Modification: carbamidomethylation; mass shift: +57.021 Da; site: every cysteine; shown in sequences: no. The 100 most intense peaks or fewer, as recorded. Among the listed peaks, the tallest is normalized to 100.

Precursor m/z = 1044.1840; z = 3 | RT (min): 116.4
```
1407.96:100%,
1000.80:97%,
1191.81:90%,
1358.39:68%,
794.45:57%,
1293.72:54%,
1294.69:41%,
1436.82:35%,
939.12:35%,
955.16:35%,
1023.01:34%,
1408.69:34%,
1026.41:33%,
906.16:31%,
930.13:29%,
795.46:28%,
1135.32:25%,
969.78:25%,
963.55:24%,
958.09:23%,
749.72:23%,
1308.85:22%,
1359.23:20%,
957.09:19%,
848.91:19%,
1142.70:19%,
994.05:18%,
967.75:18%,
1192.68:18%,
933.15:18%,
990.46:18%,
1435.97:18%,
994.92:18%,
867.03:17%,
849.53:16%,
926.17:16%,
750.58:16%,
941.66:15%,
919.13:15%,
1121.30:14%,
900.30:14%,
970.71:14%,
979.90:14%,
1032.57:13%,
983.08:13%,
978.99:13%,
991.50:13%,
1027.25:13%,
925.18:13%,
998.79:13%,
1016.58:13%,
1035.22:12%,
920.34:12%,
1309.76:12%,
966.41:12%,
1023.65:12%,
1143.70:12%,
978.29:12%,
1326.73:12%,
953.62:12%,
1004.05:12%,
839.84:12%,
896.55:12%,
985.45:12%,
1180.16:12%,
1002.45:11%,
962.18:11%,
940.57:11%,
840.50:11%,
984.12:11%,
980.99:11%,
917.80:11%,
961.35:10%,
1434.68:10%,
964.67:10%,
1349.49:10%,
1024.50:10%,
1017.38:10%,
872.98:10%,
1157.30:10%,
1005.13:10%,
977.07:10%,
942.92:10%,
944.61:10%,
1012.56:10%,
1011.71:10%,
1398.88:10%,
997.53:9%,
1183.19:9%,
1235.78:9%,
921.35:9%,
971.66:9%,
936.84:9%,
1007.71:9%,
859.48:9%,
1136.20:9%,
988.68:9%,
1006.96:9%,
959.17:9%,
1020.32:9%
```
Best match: (-17.03)-QKIQHSITAQDHQPTPDSCIISM(+15.99)VVGQL (90%)
Mods: cyclisation to pyroglutamate on the N-terminus and oxidation on M23; Formula: C133H216N38O45S2; Precursor mass error: +2.5 ppm; Explained intensity: 29%; Protein: Nuclear transport factor 2 (NUTF2, P61970); Location: 62-89; Residues the ladder does not order: Q1-I7, T8-A9, D11-T15, P16-D17, S18-I21, S22-M23, G26-Q27
Peak annotations:
  848.91 b15^2+
  906.16 b24^3+
  939.12 b25^3+
  955.16 b17^2+
  990.46 b9
  991.50 b9 iso1
  1000.80 b27^3+
  1006.96 y18^2+
  1157.30 y21^2+
  1191.81 b21^2+
  1308.85 b23^2+
  1358.39 b24^2+
  1407.96 b25^2+
  1434.68 y13

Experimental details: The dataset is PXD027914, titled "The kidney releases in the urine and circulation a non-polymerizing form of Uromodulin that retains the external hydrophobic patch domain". Organism: Homo sapiens. Proteolysis was carried out with chymotrypsin. The spectra were recorded with CID fragmentation. MS2 resolution: low (0.5 m/z tolerance).